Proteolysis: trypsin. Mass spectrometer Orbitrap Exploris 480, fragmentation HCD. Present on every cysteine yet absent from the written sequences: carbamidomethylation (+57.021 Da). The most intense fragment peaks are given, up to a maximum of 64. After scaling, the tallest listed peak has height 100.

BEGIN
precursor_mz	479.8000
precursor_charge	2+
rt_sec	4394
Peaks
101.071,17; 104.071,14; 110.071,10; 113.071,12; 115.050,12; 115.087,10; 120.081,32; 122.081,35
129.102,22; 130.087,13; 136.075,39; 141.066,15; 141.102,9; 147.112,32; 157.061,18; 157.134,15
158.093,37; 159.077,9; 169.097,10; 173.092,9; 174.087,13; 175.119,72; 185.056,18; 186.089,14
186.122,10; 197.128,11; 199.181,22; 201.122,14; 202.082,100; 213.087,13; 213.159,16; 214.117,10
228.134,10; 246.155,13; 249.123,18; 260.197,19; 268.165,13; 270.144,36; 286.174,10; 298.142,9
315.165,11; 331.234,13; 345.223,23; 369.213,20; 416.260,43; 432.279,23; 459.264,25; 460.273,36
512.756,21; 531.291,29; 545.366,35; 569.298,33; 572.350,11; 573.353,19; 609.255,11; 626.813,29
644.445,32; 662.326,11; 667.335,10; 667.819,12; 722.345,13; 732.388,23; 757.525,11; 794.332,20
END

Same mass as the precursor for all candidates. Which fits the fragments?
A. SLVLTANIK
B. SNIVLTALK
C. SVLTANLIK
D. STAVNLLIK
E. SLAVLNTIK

Answer: B

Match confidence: secure
Marked peaks: y1-H2O at 129.102, y1-NH3 at 130.087, y1 at 147.112, a2 at 174.087, b2-NH3 at 185.056, b2 at 202.082, y2 at 260.197, int LTA-H2O at 268.165, int LTA at 286.174, b3-NH3 at 298.142, b3 at 315.165, y3 at 331.234, y4 at 432.279, y5 at 545.366, y7 at 757.525